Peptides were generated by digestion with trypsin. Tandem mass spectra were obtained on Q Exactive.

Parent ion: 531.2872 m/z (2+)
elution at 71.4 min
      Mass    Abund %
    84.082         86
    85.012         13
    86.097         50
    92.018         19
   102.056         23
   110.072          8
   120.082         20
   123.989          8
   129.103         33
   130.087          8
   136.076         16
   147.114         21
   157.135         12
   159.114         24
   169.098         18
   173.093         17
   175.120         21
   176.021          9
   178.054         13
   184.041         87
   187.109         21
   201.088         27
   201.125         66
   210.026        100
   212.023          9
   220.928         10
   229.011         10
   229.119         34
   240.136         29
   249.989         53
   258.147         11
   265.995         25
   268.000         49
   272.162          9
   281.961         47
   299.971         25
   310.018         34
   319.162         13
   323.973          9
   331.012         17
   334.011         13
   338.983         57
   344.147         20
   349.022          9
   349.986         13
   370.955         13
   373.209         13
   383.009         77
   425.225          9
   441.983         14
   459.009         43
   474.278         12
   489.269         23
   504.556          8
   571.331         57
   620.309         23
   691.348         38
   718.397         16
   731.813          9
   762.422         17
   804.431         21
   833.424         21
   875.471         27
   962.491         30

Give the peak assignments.
84.082 = imm(K-NH3) | 86.097 = imm(L/I) | 129.103 = y_1-H2O | 130.087 = y_1-NH3 | 147.114 = y_1 | 159.114 = a_2 | 169.098 = b_2-H2O | 187.109 = b_2 | 240.136 = b_3-H2O | 258.147 = b_3 | 272.162 = internal SAL | 319.162 = y_3 | 489.269 = y_5 | 620.309 = y_6 | 691.348 = y_7 | 804.431 = y_8 | 875.471 = y_9

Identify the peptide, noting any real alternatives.
VSALAMGLGDK
How sure: high

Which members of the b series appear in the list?
b2 and b3.

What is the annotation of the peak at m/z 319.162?
The m/z 319.162 peak is y_3, meaning the last 3 residues (GDK), charge 1+.